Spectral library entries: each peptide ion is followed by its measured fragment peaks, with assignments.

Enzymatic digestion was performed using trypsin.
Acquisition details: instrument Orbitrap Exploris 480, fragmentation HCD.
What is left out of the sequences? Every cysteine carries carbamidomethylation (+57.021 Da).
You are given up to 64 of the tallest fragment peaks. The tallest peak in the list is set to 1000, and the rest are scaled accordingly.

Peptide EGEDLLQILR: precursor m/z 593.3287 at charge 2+
(130.050,87)
(141.066,44)
(158.092,18) = y1-NH3
(159.076,51) = a2
(169.061,173) = b2-H2O
(175.119,271) = y1
(187.071,125) = b2
(199.071,22)
(199.181,24) = internal LL-CO
(201.123,89) = internal DL-CO
(214.155,17) = internal LQ-CO
(227.067,21) = internal ED-H2O
(227.176,21) = internal LL
(229.119,44) = internal DL
(242.150,64) = internal LQ
(243.135,16)
(245.077,76) = internal ED
(270.109,70)
(271.177,46) = y2-NH3
(280.093,15)
(288.203,229) = y2
(294.145,27)
(298.103,216) = b3-H2O
(302.098,69) = internal GED
(316.114,24) = b3
(323.135,69)
(349.114,43)
(355.234,39) = internal LLQ
(358.161,18) = internal EDL
(366.166,21)
(367.125,44)
(384.176,17)
(384.260,28) = y3-NH3
(385.135,21)
(387.187,17)
(395.120,144)
(401.287,342) = y3
(413.130,548) = b4-H2O
(415.182,27) = internal GEDL
(431.141,53) = b4
(462.198,37)
(480.209,61)
(481.196,19)
(498.219,115)
(499.207,33)
(508.203,29)
(511.335,58) = y4-H2O
(512.318,101) = y4-NH3
(516.230,38) = a5
(526.214,147) = b5-H2O
(529.345,769) = y4
(544.225,33) = b5
(578.366,21)
(607.394,24)
(625.402,52) = y5-NH3
(639.298,32) = b6-H2O
(642.429,1000) = y5
(652.413,16)
(755.513,320) = y6
(845.522,16)
(853.515,18) = y7-NH3
(870.539,414) = y7
(999.581,84) = y8
(1056.604,94) = y9
Confidence: high